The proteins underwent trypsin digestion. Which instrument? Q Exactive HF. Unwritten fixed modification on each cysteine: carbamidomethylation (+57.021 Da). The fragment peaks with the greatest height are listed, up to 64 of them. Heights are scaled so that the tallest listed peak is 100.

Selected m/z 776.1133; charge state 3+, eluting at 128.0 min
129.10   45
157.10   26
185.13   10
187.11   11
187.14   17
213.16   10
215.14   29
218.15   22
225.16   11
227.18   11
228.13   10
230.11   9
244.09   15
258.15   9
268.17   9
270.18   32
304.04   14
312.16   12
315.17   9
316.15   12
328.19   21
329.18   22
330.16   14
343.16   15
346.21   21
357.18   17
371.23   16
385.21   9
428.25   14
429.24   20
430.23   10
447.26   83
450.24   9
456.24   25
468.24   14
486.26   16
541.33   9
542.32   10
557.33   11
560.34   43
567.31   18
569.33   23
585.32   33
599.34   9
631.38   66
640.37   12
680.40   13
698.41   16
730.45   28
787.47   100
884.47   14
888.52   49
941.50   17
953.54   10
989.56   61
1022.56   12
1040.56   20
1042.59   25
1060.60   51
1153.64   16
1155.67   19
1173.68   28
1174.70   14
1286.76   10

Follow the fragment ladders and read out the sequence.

Precursor neutral mass is 2325.318 Da (m/z 776.1133, charge state 3+).

y ions, from the C-terminus, starting at water plus a proton (19.018):
y2 218.15: +199.13 = a gap, perhaps A + K
y3 346.21: +128.06 = Q
y4 447.26: +101.05 = T
y5 560.34: +113.08 = L/I
y6 631.38: +71.04 = A
y7 730.45: +99.07 = V
y8 787.47: +57.02 = G
y9 888.52: +101.05 = T
y10 989.56: +101.04 = T
y11 1060.60: +71.04 = A
y12 1173.68: +113.08 = L/I
y13 1286.76: +113.08 = L/I
Last y ion to whole peptide (MH+): 1039.57 = an open gap

b ladder from the N-terminus, baseline proton = 1.007:
b? 157.10: +156.09 = a gap, perhaps R, or G + V
b? 270.18: +113.08 = L/I
b? 371.23: +101.05 = T
b? 486.26: +115.03 = D
b? 585.32: +99.06 = V
b? 698.41: +113.09 = L/I
b? 941.50: +243.09 = a gap, perhaps D + Q, or E + N, or G + W
b? 1040.56: +99.06 = V
b? 1153.64: +113.08 = L/I

Combined: [156.09]LTDVL[243.09]VLLATTGVALTQ[199.13]. These steps give only the mass of each gap. Mass does not tell L from I, so L stands for either.

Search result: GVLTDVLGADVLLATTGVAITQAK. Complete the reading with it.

The gap of 156.09 is GV, calculated 156.090.
The gap of 243.09 is GAD, calculated 243.086.
The gap of 199.13 is AK, calculated 199.132.
Peptide mass: 2325.316 Da (calculated).

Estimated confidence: near certain
Fragment ions: 129.10 is a(2), 157.10 is b(2), 185.13 is int(LA), 187.14 is int(LT-CO), 213.16 is int(VL), 215.14 is int(LT), 218.15 is y(2), 227.18 is int(LL), 228.13 is int(GVA), 230.11 is int(TQ), 244.09 is int(GAD), 258.15 is int(TGV), 270.18 is b(3), 312.16 is int(LTD-H2O), 316.15 is int(TDV), 329.18 is y(3)-NH3, 330.16 is int(LTD), 343.16 is int(GADV), 346.21 is y(3), 357.18 is int(LGAD), 371.23 is b(4), 385.21 is int(DVLG), 429.24 is int(VLTD), 430.23 is y(4)-NH3, 447.26 is y(4), 468.24 is b(5)-H2O, 486.26 is b(5), 542.32 is y(5)-H2O, 557.33 is a(6), 560.34 is y(5), 567.31 is b(6)-H2O, 585.32 is b(6), 631.38 is y(6), 680.40 is b(7)-H2O, 698.41 is b(7), 730.45 is y(7), 787.47 is y(8), 888.52 is y(9), 941.50 is b(10), 989.56 is y(10), 1022.56 is b(11)-H2O, 1040.56 is b(11), 1042.59 is y(11)-H2O, 1060.60 is y(11), 1153.64 is b(12), 1155.67 is y(12)-H2O, 1173.68 is y(12), 1286.76 is y(13)